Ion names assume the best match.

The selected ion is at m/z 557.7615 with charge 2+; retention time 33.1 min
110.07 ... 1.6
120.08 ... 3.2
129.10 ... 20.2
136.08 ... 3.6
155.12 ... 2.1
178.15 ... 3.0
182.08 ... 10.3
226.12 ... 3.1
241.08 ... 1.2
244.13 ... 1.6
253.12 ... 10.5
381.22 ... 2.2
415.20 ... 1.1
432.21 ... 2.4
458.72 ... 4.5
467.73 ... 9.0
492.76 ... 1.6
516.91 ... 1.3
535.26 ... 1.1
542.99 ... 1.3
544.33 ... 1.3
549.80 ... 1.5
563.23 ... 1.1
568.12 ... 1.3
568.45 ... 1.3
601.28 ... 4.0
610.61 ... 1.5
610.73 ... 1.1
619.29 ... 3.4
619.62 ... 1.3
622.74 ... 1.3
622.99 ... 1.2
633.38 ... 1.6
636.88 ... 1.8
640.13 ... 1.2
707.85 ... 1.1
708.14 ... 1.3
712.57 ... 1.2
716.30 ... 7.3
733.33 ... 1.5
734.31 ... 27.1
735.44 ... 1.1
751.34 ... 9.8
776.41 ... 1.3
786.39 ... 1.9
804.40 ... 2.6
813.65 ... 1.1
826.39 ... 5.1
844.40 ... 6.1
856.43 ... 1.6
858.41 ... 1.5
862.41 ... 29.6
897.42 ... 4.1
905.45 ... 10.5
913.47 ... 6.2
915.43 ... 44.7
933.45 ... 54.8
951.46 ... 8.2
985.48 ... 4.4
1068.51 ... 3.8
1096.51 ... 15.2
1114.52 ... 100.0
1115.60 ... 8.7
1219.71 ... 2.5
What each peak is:
y1 +Y 182.08
y2 +A 253.12
y3 +K 381.22
y7 856.43
y8 +E 985.48
b3 +EER 415.20
b5 +GF 619.29
b6 +D 734.31
b7 +K 862.41
b8 +A 933.45
b2-H2O 241.08
b5-H2O 601.28
b6-H2O 716.30
b7-H2O 844.40
b8-H2O 915.43
a8 905.45
prec 1114.52
int DK 244.13
immonium F 120.08
immonium Y 136.08
Putative peptide: EERGFDKAY
Confidence: 0.99
Elemental formula: C49H71N13O17; Precursor error: -0.6 ppm; Matched intensity: 69%; Bonds covered: 7 of 8; Protein: Barrier-to-autointegration factor (BANF1, O75531); Stretches of unproven order: G4-F5

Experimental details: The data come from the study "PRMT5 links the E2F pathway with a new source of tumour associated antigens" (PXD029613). Material from Homo sapiens was analysed. Recorded for this sample: strain: HCT116; material: colon cancer cells. The samples were not digested with a protease. Data were collected on Orbitrap Fusion Lumos.